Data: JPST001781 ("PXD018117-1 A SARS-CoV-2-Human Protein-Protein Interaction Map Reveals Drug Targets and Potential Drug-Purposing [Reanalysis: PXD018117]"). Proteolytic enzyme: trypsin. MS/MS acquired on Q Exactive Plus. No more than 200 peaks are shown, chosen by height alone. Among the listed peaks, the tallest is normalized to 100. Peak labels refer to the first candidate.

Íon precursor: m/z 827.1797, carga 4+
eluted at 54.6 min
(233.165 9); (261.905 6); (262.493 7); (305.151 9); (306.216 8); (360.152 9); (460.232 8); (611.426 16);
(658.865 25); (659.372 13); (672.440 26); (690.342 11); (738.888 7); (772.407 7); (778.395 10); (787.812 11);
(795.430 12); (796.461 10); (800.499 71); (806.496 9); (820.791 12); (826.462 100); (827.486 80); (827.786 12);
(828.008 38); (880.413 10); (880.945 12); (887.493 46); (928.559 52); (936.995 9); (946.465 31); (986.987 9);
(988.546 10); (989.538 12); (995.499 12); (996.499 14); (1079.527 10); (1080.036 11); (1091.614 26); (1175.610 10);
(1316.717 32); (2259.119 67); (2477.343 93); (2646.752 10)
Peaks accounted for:
672.440: y6
800.499: y8
928.559: y9
1091.614: y10
1316.717: y12
658.865: y12²⁺
690.342: b6
946.465: b8
995.499: b17²⁺
986.987: b17-NH3²⁺
233.165: a2
360.152: int PDF
659.372: y12²⁺ iso1
Peptide matches:
- FLDEKGQQPNPDFVLNFPQYQGASILLAR	90%
Modified residues: none
Error: +0.5 ppm
Intensity explained: 33%
Cleavages seen: 7 of 28
Measured neutral mass: 3304.690 Da